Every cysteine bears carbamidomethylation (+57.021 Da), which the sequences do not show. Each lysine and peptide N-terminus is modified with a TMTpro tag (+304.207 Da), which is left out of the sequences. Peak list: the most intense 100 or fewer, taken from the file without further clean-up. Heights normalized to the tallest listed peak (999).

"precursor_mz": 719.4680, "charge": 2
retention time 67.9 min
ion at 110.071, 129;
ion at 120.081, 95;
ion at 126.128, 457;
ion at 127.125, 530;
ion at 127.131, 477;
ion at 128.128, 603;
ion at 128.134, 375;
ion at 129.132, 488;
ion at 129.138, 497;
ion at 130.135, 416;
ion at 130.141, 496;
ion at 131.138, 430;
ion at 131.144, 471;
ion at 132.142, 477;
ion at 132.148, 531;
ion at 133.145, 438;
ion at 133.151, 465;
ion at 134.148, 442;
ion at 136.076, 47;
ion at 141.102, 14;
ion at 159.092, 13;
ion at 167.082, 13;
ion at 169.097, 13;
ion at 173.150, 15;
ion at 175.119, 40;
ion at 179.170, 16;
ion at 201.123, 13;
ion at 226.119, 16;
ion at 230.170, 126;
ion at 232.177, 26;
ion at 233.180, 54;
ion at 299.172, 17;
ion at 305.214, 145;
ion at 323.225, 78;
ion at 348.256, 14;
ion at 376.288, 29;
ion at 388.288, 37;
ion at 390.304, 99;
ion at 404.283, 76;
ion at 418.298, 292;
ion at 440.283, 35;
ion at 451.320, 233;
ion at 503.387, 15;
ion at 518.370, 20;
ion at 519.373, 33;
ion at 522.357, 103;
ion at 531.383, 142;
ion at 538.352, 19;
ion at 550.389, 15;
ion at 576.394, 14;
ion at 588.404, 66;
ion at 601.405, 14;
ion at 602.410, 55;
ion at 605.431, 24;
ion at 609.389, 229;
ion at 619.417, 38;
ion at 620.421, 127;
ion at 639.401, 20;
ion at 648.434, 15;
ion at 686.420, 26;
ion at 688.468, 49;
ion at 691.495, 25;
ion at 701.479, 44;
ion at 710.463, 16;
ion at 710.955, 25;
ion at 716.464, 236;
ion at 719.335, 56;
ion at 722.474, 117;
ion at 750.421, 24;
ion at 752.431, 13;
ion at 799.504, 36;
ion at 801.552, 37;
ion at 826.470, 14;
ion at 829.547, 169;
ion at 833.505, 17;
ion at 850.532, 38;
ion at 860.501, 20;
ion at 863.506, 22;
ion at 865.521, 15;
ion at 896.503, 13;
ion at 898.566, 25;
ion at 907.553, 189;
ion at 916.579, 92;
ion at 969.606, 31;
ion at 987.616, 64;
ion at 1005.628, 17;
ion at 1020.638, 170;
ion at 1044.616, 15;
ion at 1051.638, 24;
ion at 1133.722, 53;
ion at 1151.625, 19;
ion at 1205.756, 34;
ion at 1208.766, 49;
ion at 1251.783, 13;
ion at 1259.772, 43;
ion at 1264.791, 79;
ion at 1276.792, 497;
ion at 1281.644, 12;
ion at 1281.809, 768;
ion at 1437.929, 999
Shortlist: {"LLGQISAK": 0.99}
Chemical formula: C53[13C]14H118N12[15N]4O17; Matched intensity: 78%; Bond coverage: 7 of 7; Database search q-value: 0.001; Protein match: VIP peptides (Vip, P01283); Residues: 93-100; Organism: Rattus norvegicus; Precursor neutral mass: 1436.921 Da; Order taken from the database: none
Peaks accounted for:
tag reporter 126.128
tag reporter 127.125
tag reporter 127.131
tag reporter 128.128
tag reporter 128.134
tag reporter 129.132
tag reporter 129.138
tag reporter 130.135
tag reporter 130.141
tag reporter 131.138
tag reporter 131.144
tag reporter 132.142
tag reporter 132.148
tag reporter 133.145
tag reporter 133.151
tag reporter 134.148
int LGQ 299.172
whole tag 305.214
a1 390.304
b1 418.298
y1 451.320
a2 503.387
y2 522.357
b2 531.383
b3 588.404
y3 609.389
a4 688.468
precursor-18^2 710.463
precursor-17^2 710.955
b4 716.464
y4 722.474
a5 801.552
b5 829.547
y5-17 833.505
y5 850.532
b6-18 898.566
y6 907.553
b6 916.579
b7-18 969.606
b7 987.616
y7 1020.638
precursor 1437.929

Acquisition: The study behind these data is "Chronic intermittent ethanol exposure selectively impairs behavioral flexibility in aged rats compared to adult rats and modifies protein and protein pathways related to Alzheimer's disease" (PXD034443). Sample: Rattus norvegicus. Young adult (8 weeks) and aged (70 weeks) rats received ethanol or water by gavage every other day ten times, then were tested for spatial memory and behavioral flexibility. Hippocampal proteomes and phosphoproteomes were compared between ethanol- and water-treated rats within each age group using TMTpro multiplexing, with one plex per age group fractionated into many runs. Conditions of this sample: material: hippocampus; time: young adult (8 weeks old at start); tmt mix: ethanol gavage and water gavage rats; fraction: 21. Digest: trypsin. Spectra from Q Exactive HF.